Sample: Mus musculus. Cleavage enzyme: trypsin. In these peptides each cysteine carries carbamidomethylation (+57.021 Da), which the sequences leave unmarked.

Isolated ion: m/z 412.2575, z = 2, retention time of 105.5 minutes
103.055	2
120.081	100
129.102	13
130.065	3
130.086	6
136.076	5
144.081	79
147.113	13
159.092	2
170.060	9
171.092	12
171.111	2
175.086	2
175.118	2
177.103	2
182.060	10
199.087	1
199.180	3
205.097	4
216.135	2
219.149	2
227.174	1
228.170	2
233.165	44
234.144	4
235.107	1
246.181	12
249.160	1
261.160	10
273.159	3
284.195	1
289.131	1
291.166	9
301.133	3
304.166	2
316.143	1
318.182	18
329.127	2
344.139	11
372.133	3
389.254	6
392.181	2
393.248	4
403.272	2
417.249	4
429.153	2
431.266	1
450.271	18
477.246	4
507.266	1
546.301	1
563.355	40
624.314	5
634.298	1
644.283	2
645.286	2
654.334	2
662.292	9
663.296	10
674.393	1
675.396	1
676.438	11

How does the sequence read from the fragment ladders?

For the precursor at m/z 412.2575 in charge state 2+, the neutral mass is 822.500 Da.

y ladder as read from the C-terminus, with water plus a proton (19.018) as the base:
y1 147.113: +128.095 = K
y2 246.181: +99.068 = V
y3 393.248: +147.067 = F
y4 450.271: +57.023 = G
y5 563.355: +113.084 = L/I
y6 676.438: +113.083 = L/I
Delta (MH+ - last y): 147.07 = F

Stepping through the b ions from the N-terminus, beginning from a proton (1.007):
b2 261.160: +260.153 = maybe F + L/I; order not shown
b4 431.266: +170.106 = maybe A + V, or G + L/I; order not shown
What remains between the final b ion and the whole peptide (MH+, less water)? 374.23 = an unread stretch

Result: FLIGFVK, 822.500 Da (calculated). The masses do not tell L from I, so that choice is not read from the ladders.

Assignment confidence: 99%
What each peak is: 120.08 F immonium; 129.10 y1-H2O; 130.09 y1-NH3; 147.11 y1; 171.11 IG internal; 177.10 GF-CO internal; 199.18 LI-CO internal; 205.10 GF internal; 227.17 LI internal; 228.17 y2-H2O; 233.17 a2; 246.18 y2; 261.16 b2; 284.20 LIG internal; 304.17 GFV internal; 318.18 IGF internal; 393.25 y3; 403.27 a4; 417.25 IGFV internal; 431.27 b4; 450.27 y4; 563.36 y5; 676.44 y6